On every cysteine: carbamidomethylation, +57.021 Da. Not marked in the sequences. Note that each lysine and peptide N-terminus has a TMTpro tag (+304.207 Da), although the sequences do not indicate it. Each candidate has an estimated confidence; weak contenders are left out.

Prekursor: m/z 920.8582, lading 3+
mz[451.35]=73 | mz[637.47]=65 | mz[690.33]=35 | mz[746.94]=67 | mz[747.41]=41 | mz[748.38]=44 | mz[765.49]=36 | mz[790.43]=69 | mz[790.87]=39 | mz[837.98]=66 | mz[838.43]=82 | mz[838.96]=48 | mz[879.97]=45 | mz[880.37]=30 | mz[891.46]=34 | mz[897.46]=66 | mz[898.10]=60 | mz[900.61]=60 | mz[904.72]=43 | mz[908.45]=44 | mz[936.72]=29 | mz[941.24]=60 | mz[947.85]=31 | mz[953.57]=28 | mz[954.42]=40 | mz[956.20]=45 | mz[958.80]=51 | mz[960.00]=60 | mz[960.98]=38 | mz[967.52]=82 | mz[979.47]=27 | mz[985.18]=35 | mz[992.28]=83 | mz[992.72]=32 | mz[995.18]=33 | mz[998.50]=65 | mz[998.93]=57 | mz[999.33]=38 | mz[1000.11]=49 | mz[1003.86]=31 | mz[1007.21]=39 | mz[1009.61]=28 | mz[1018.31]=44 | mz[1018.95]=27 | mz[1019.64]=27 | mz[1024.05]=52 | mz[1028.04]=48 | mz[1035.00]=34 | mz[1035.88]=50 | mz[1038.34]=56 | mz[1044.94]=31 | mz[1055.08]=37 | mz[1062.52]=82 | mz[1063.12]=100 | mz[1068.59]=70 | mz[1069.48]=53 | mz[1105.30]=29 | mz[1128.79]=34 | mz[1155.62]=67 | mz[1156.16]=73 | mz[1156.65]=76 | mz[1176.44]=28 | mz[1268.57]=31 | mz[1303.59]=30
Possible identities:
  KYAASSYLSLTSDQWK: firm
Elemental formula: C108[13C]21H201N23[15N]6O36 | Cleavages seen: 9 of 15 | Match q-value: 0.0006 | Precursor neutral mass: 2759.553 Da | Cleavage: one end was not made by the enzyme | Residues the ladder does not order: K1-Y2, A3-L8
Explained peaks: 451.35 [y1+]; 637.47 [y2+]; 746.94 [b8++]; 765.49 [y3+]; 790.43 [b9++]; 880.37 [y4+]; 897.46 [b11++]; 900.61 [b2+]; 941.24 [b12++]; 953.57 [b3-H2O+]; 967.52 [y5+]; 998.50 [b13++]; 1062.52 [b14++]; 1068.59 [y6+]; 1069.48 [y6+ isotope]; 1155.62 [b15++]

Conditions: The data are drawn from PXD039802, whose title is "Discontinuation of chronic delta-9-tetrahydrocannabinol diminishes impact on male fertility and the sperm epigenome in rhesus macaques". This one is from Macaca mulatta. The sample: run type: fraction series; material: seminal fluid; mixed conditions: pre-THC, moderate THC, heavy THC and post-discontinuation samples plus pooled reference. Proteins were cut into peptides with trypsin. The mass spectrometer was Orbitrap Fusion. Fragment masses are of low resolution, good to about 0.5 m/z.